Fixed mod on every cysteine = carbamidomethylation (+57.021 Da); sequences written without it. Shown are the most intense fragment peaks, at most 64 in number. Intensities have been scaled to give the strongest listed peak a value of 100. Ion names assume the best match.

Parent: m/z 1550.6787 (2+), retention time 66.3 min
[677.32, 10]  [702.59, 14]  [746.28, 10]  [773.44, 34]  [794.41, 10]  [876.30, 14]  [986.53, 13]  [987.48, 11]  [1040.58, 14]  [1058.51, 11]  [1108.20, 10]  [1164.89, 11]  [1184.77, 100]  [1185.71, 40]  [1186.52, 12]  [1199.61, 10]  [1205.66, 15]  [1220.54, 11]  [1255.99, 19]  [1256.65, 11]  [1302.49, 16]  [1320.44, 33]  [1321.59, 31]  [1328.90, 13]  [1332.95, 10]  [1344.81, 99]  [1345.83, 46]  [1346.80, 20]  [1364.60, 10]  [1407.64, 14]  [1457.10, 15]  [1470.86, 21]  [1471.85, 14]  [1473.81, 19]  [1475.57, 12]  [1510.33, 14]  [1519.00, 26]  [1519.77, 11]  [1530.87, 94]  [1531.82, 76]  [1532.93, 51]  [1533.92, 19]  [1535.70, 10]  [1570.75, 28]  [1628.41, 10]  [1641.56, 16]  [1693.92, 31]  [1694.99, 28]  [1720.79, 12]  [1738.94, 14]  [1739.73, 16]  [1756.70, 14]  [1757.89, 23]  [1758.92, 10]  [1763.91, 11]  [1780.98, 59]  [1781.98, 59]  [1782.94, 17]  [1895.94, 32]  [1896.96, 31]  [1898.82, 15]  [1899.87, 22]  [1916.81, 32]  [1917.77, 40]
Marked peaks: [(677.32, "b7-H2O"), (702.59, "y6"), (773.44, "y7"), (986.53, "y9"), (1040.58, "b10-H2O"), (1058.51, "b10"), (1184.77, "y11"), (1185.71, "y11 M+1"), (1205.66, "b11"), (1328.90, "y23++"), (1344.81, "y12"), (1345.83, "y12 M+1"), (1407.64, "b13"), (1473.81, "y13"), (1530.87, "y14"), (1531.82, "y14 M+1"), (1570.75, "b14"), (1693.92, "y15"), (1694.99, "y15 M+1"), (1739.73, "b16-NH3"), (1756.70, "b16"), (1763.91, "y16-NH3"), (1780.98, "y16"), (1781.98, "y16 M+1"), (1895.94, "y17"), (1896.96, "y17 M+1"), (1898.82, "b17-H2O"), (1899.87, "b17-NH3"), (1916.81, "b17"), (1917.77, "b17 M+1")]
First choice: TSGQASYSM(ox)EFDSYGECPTNVAEEIIAK
Match confidence: 0.90
Other possibilities: n/a
Error: +3.3 ppm
Intensity explained: 65%
Bond coverage: 12 of 27

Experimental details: The sample originates from Cutibacterium granulosum DSM 20700. enzyme=trypsin. Which instrument and fragmentation? Orbitrap Fusion Lumos and CID. Fragment masses are of low resolution, good to about 0.5 m/z.